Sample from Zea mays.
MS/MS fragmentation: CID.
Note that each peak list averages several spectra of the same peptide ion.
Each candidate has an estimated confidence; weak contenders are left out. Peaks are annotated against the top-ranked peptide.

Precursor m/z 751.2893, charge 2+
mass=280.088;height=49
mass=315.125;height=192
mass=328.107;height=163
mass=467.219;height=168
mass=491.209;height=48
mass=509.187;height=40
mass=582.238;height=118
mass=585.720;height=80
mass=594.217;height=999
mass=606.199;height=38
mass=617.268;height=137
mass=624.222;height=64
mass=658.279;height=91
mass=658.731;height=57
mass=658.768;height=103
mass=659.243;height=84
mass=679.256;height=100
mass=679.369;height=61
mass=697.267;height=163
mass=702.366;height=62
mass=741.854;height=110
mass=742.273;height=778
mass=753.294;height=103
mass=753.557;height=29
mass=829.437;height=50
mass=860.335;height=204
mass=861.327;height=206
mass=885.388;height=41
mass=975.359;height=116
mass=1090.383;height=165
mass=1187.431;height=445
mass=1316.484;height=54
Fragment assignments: 594.217 y9^2; 742.273 p-18^2; 1187.431 y9; 861.327 y6 isotope; 860.335 y6; 315.125 b3; 467.219 y3; 1090.383 y8; 328.107 internal PDD; 697.267 y5; 582.238 y4; 975.359 y7; 679.256 y5-18; 659.243 y10^2 isotope; 624.222 b6-18; 658.731 y10^2; 1316.484 y10; 509.187 b5-18; 606.199 internal PDDYD
Assignment: QGEPDDYDDYER (very strong)
Calculated mass: 1500.5641 Da | Intensity explained: 81% | Residues whose order the peaks leave open: Q1-G2, Y10-R12